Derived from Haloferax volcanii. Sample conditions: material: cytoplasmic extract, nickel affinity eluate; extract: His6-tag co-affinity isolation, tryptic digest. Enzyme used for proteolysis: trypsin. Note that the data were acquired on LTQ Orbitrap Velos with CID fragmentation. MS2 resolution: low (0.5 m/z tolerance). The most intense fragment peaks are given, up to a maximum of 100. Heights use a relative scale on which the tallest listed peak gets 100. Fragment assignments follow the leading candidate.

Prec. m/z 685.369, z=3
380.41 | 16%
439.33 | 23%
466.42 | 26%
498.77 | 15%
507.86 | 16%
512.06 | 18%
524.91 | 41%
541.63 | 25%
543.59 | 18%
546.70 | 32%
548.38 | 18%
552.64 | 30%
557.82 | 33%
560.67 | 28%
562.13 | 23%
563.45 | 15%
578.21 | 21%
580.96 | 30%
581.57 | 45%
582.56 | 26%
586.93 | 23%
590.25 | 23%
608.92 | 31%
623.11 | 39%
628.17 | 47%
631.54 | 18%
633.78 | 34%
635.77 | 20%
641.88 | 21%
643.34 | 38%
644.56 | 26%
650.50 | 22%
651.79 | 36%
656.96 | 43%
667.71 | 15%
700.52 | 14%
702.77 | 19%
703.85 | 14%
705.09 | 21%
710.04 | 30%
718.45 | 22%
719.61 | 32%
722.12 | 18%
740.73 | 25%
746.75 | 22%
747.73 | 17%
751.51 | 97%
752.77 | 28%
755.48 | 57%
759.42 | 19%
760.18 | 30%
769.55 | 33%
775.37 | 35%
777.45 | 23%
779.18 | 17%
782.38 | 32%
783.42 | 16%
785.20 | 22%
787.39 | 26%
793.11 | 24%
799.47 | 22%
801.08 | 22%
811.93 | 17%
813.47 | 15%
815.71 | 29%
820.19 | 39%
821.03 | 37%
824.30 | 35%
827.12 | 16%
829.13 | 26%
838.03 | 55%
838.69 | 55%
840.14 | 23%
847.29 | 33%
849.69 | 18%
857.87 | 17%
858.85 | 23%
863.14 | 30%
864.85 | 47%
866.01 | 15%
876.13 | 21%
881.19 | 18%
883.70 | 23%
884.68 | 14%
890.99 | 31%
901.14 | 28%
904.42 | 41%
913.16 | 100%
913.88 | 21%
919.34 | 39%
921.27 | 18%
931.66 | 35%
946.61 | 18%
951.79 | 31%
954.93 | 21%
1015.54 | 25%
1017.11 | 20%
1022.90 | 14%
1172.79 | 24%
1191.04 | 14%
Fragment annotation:
| m/z | ion |
|---|---|
| 552.64 | b11^2 |
| 581.57 | y5 |
| 751.51 | y7 |
| 864.85 | y8 |
| 866.01 | y8 M+1 |
| 919.34 | b18^2 |
| 931.66 | b9 |
| 951.79 | y9 |
| 954.93 | b19^2 |
| 1022.90 | y10 |
Assignment: TEGESRAAETASLAVHLLAK 90%
PTMs: none; Chemical formula: C87H148N26O31; Bonds covered: 8 of 19; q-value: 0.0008; Observed mass: 2053.085 Da; Residues whose order the peaks leave open: T1-E9, A14-V15, H16-L18